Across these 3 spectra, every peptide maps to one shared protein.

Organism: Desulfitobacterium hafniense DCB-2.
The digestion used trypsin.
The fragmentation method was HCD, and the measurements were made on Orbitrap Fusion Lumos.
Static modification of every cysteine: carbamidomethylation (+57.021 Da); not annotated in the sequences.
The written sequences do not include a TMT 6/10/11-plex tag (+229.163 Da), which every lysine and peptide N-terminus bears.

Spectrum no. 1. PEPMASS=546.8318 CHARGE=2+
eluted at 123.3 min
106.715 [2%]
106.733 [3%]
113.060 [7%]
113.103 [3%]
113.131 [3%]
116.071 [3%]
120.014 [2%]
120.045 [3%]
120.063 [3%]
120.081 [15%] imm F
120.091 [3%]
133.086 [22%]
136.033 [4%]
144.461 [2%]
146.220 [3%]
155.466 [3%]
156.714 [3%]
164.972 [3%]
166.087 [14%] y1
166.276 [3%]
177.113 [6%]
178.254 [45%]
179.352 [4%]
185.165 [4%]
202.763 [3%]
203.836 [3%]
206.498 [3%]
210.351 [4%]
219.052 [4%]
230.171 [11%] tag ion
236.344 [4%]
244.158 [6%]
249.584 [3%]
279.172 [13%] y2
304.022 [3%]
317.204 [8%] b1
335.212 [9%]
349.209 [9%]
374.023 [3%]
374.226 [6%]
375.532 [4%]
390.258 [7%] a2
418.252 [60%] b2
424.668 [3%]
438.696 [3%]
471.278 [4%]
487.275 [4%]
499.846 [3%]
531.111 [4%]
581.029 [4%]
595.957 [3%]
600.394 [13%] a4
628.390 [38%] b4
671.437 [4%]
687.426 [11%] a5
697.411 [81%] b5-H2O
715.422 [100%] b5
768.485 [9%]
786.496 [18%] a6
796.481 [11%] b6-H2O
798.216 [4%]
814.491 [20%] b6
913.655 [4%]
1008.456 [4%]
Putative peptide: STPLSVLF
Certainty: 99%
Next best: -

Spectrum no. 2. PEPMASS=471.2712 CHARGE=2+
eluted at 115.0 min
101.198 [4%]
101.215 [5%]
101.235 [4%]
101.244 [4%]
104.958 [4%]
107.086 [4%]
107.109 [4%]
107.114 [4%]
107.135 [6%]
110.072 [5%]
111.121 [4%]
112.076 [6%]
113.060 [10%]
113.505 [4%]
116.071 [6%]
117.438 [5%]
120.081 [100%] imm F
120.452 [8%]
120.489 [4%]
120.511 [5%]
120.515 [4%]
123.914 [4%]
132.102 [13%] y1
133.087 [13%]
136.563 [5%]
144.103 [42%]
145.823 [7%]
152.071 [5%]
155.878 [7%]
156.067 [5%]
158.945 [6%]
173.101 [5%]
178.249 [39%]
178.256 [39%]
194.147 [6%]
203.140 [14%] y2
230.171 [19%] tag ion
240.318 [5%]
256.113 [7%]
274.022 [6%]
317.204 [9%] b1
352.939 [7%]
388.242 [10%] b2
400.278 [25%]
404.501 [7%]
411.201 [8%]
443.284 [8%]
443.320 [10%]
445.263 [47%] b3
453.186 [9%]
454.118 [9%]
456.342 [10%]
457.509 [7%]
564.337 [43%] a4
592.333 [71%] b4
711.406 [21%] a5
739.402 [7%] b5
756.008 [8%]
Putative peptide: SAGFFAL
Certainty: 98%
Next best: -

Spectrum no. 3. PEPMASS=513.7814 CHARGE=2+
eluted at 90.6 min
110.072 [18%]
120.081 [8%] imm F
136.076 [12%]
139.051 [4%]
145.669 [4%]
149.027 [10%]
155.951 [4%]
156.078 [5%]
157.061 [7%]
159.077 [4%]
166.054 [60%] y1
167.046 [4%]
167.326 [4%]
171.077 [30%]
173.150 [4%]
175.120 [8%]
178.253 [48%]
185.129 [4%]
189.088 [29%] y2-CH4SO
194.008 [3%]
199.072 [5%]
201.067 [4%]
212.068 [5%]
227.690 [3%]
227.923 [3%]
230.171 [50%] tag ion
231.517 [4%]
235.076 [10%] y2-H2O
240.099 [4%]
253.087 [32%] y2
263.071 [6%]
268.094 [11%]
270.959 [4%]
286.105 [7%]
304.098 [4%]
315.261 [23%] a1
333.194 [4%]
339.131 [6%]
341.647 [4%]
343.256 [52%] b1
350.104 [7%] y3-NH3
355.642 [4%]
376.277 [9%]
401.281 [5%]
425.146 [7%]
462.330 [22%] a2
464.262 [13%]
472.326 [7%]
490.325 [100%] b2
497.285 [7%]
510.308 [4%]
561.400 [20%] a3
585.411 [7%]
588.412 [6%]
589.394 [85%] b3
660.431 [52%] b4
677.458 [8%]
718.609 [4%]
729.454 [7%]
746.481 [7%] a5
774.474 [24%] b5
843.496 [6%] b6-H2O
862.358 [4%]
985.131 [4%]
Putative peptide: LFVANSM[Oxidation]
Certainty: 99%
Next best: -

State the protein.
2-succinyl-5-enolpyruvyl-6-hydroxy-3-cyclohexene-1-carboxylate synthase (menD, B8FTY8).

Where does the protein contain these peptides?
STPLSVLF (28-35), SAGFFAL (50-56), LFVANSM (382-388).

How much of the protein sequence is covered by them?
A total of 22 of 550 residues (4%).